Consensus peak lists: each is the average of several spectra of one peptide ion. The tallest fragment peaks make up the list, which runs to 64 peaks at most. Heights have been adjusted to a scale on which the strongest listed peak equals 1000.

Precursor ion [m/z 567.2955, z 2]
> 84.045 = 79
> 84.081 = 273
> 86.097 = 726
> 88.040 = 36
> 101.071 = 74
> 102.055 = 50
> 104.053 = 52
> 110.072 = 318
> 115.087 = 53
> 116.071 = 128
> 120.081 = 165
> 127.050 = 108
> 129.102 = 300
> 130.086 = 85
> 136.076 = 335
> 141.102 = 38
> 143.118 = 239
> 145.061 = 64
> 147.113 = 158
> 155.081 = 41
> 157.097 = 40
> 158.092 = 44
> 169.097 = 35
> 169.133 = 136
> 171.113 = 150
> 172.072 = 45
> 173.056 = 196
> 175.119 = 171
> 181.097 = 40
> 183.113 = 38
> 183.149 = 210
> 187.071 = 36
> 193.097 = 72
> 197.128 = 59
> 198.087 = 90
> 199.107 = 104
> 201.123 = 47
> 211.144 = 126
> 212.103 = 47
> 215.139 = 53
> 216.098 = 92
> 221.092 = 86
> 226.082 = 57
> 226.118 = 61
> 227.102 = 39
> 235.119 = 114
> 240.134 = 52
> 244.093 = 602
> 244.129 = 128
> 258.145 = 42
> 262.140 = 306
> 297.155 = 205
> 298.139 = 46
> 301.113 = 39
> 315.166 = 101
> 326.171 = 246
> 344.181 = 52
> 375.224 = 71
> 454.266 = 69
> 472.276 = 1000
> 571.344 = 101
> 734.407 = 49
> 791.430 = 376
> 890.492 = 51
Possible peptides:
- GDAVGYVPLDK [0.99]
Modifications: none | Chemical formula: C51H80N12O17 | Calculated monoisotopic mass: 1132.5764 Da | Share of listed intensity explained: 72% | Backbone bonds with an ion: 9 of 10 | From protein: DnaA regulatory inactivator Hda (hda, P69931) | Species: Escherichia coli | Order not fixed by the main ion series: G1-D2
Assigned peaks: 84.08 imm(K-NH3), 86.10 imm(L/I), 88.04 imm(D), 129.10 y1-H2O, 130.09 y1-NH3, 136.08 imm(Y), 143.12 int AV-CO, 145.06 a2, 147.11 y1, 157.10 int VG, 169.13 int VP-CO, 171.11 int AV, 173.06 b2, 183.15 int PL-CO, 187.07 int DA, 193.10 int GY-CO, 197.13 int VP, 211.14 int PL, 216.10 a3, 221.09 int GY, 226.08 b3-H2O, 244.09 b3, 244.13 y2-H2O, 262.14 y2, 326.17 int PLD, 375.22 y3, 454.27 y4-H2O, 472.28 y4, 571.34 y5, 734.41 y6, 791.43 y7, 890.49 y8

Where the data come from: Organism(s): Escherichia coli. Method used for fragmentation: HCD.